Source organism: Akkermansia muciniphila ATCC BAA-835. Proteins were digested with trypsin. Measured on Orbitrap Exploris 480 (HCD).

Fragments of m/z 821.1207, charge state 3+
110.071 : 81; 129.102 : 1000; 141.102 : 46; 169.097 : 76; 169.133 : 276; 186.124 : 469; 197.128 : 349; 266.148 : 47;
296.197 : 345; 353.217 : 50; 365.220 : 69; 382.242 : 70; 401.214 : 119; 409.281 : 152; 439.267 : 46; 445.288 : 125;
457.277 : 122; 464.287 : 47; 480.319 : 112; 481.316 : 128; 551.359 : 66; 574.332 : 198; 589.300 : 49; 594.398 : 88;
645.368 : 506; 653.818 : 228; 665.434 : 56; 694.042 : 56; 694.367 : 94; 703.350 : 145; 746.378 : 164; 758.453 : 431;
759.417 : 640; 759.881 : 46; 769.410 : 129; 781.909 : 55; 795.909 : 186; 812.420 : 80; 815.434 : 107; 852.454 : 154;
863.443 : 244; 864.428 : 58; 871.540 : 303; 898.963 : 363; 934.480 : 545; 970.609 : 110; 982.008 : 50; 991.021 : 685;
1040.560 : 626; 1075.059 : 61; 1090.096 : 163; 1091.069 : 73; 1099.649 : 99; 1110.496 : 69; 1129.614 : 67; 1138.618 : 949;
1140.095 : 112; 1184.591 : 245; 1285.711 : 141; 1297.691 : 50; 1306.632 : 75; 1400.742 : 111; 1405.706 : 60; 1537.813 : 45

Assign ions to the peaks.
y4 445.29
y5 574.33
y6 645.37
y7 758.45
y8 871.54
y9 970.61
y10 1099.65
y12 1285.71
y13 1400.74
y14 1537.81
y14++ 769.41
y16++ 863.44
y17++ 898.96
y18++ 934.48
y19++ 991.02
y20++ 1040.56
y21++ 1090.10
y22++ 1138.62
y22+++ 759.42
b2 186.12
b4 382.24
b5 481.32
b6 594.40
b7 665.43
b15++ 746.38
b16++ 795.91
b17++ 852.45
y1-H2O 129.10
y19-H2O++ 982.01
y22-H2O++ 1129.61
b2-NH3 169.10
b3-NH3 266.15
b4-NH3 365.22
b5-NH3 464.29
internal PV-CO 169.13
internal PV 197.13
internal PVV 296.20
internal PVVL 409.28
internal PVVLA 480.32
internal PVVLAA 551.36
imm(H) 110.07

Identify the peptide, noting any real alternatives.
GKPVVLAASTHDGEEVLIAEAARK
Assignment confidence: 0.99
Competing matches: none close